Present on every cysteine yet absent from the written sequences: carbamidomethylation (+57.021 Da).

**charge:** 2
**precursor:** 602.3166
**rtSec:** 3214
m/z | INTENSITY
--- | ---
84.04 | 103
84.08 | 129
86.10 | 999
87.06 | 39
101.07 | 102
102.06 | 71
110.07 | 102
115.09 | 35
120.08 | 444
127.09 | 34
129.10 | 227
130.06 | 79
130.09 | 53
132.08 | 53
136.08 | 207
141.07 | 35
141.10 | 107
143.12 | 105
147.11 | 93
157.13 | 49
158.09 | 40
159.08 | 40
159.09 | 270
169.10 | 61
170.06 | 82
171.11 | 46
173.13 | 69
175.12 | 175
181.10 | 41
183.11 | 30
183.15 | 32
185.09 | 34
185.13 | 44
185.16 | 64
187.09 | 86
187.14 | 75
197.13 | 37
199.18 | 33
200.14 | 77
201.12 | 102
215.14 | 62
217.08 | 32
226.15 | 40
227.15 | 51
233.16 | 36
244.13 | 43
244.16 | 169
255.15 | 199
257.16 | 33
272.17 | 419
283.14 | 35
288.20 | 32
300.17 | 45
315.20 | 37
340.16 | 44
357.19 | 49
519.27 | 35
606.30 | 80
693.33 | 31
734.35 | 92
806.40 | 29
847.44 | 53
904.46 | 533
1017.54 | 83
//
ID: WIGLQSGWTR (prob. 0.99)
Modified residues: none
Precursor error: -0.8 ppm
Intensity explained: 48%
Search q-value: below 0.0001
Neutral mass: 1202.619 Da
Residues whose order the peaks leave open: G7-T9
Ion assignments: {"y1": 175.12, "y4": 519.27, "y5": 606.30, "y6": 734.35, "y7": 847.44, "y8": 904.46, "y9": 1017.54, "b2": 300.17, "b3": 357.19, "y1-17": 158.09, "a2": 272.17, "internal IG-28": 143.12, "internal IG": 171.11, "Imm-Q-17": 84.04, "Imm-L/I": 86.10, "Imm-Q": 101.07, "Imm-W": 159.09}

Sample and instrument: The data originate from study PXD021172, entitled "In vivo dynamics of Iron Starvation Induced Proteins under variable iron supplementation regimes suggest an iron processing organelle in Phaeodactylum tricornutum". In terms of species, the sample is from Phaeodactylum tricornutum. Recorded for this sample: material: cells. Enzymatic digestion was performed using trypsin. For these measurements the instrument was Q Exactive Plus.